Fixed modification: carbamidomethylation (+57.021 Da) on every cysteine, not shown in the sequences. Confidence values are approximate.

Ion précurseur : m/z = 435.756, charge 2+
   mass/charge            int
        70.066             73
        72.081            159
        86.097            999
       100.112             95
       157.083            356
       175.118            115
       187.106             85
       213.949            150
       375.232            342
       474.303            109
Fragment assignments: 175.118: y1 +R, 375.232: y3 +SL, 474.303: y4 +V, 187.106: int(VS), 72.081: immonium V, 86.097: immonium L/I
Possible identities:
1. [-17.0265]-QTALVSLR, probability 90%
PTMs: cyclisation to pyroglutamate on the N-terminus
Formula: C38H67N11O12
Calculated monoisotopic mass: 869.4971 Da
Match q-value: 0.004
Precursor neutral mass: 869.497 Da
Residues whose order the peaks leave open: Q1-L4, S6-L7

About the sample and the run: The sample was sourced from Microbacterium sp. LEw-1055. Sample conditions: strain: Viu22. Enzyme used for proteolysis: trypsin. The instrument in this experiment was Q Exactive HF.